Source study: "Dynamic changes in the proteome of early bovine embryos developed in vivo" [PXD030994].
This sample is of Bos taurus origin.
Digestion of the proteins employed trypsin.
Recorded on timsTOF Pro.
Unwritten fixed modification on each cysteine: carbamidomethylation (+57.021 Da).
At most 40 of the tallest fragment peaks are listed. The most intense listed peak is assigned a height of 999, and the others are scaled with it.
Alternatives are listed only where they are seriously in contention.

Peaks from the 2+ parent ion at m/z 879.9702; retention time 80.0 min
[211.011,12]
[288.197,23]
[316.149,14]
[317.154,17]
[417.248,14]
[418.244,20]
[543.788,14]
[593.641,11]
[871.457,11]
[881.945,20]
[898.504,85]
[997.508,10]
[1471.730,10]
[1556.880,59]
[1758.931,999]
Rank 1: SDLVFLADLRPDEIR (strong, 90%)
Mods: none; Formula: C78H127N21O25; Calculated monoisotopic mass: 1757.9312 Da; Mass error: -3.0 ppm; Explained intensity: 90%; Protein match: Carbohydrate sulfotransferase (CHST14, A3KMX1); Taxon: Bos taurus; Order taken from the database: S1-D2, V4-D8, L9-D12, I14-R15
Peak labels:
m/z 417.248: y3 +EIR
m/z 898.504: y7
m/z 1556.880: y13
m/z 316.149: b3 +SDL
m/z 1471.730: b13
m/z 871.457: parent-NH3 2+
m/z 1758.931: parent